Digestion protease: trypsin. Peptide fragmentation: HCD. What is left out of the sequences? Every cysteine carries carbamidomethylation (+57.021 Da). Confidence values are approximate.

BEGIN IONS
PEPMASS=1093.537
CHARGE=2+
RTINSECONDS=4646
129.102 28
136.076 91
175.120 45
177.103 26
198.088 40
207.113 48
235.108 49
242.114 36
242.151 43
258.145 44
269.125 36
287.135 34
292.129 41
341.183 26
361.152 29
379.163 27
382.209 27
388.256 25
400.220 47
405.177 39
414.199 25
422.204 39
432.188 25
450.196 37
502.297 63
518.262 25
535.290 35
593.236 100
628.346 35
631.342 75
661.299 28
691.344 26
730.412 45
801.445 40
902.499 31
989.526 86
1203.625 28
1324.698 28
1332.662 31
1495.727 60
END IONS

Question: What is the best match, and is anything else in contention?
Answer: YAGSALQYEDVSTAVQ[Deamidated]NLQK - probable, 90% / YAGSALQYEDVSTAVQN[Deamidated]LQK - outside chance, 5%
Positional isomers that this scan does not fully resolve.

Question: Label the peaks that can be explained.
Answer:
mz,ion
388.256,y_3
502.297,y_4
631.342,y_5
730.412,y_6
801.445,y_7
902.499,y_8
989.526,y_9
1203.625,y_11
1332.662,y_12
1495.727,y_13
235.108,b_2
292.129,b_3
379.163,b_4
450.196,b_5
691.344,b_7
129.102,y_1-18
258.145,y_2-17
361.152,b_4-18
432.188,b_5-18
207.113,a_2
422.204,a_5
242.151,internal-LQ
287.135,internal-AGSA
400.220,internal-SALQ
414.199,internal-AVQ[Deamidated]N
136.076,imm. Y

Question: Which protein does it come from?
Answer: Vacuolar protein sorting-associated protein VTA1 homolog (VTA1, Q9NP79), residues 278 to 297.

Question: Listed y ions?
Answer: y3, y4, y5, y6, y7, y8, y9, y11, y12 and y13.

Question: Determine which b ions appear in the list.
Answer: b2, b3, b4, b5 and b7.